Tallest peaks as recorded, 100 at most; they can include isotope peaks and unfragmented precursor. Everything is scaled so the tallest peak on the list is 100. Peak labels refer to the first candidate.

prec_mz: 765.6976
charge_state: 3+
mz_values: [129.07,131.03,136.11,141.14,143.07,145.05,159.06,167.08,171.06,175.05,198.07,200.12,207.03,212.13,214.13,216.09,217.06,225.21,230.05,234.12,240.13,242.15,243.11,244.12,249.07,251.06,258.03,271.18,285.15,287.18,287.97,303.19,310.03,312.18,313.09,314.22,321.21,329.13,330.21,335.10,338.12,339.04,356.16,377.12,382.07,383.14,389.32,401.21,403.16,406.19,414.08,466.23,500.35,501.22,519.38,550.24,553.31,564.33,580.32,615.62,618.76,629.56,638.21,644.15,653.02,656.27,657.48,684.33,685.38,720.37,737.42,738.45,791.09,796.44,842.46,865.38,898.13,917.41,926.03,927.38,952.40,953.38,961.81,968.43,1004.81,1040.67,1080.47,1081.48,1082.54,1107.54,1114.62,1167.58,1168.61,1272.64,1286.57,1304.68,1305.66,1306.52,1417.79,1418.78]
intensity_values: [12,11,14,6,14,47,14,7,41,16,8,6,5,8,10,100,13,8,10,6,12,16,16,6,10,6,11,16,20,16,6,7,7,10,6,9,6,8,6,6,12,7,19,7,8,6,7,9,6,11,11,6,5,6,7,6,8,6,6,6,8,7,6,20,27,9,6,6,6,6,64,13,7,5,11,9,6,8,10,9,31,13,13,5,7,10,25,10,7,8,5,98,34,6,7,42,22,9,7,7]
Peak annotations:
m/z 175.05: y1 +R
m/z 338.12: y2 +Y
m/z 466.23: y3 +Q
m/z 553.31: y4 +S
m/z 737.42: y6 +PS
m/z 865.38: y7 +Q
m/z 952.40: y8 +S
m/z 1080.47: y9 +Q
m/z 1167.58: y10 +S
m/z 1304.68: y11 +H
m/z 653.02: y11^2+
m/z 1417.79: y12 +L
m/z 791.09: y13^2+ +Y
m/z 926.03: y17^2+
m/z 961.81: y18^2+ +A
m/z 1040.67: y20^2+ +AS
m/z 145.05: b2 +SG
m/z 216.09: b3 +A
m/z 287.18: b4 +A
m/z 720.37: y6-17
m/z 1286.57: y11-18
m/z 198.07: b3-18
m/z 356.16: b5-18
m/z 917.41: y17-17^2+ or y17-18^2+
m/z 136.11: Y immonium
m/z 738.45: y6 13C
m/z 953.38: y8 13C
m/z 1081.48: y9 13C
m/z 1168.61: y10 13C
m/z 1305.66: y11 13C
m/z 1418.78: y12 13C
Best match: SGAASAGGGVYLHSQSQPSSQYR
Match confidence: very high, 99%
Lower-ranked matches: none close
Modified residues: none
Elemental formula: C96H147N31O35
Calculated monoisotopic mass: 2294.0676 Da
Backbone bonds with an ion: 17 of 22

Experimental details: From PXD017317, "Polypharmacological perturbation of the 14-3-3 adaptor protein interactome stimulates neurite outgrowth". Organism: Rattus norvegicus. Conditions of this sample: material: cortical neuron lysate; time: 7 days in vitro; extract: GST-14-3-3 epsilon pull-down. Enzymatic digestion was performed using trypsin. Spectra were acquired on Orbitrap Fusion. Expect fragment mass errors of up to 0.5 m/z.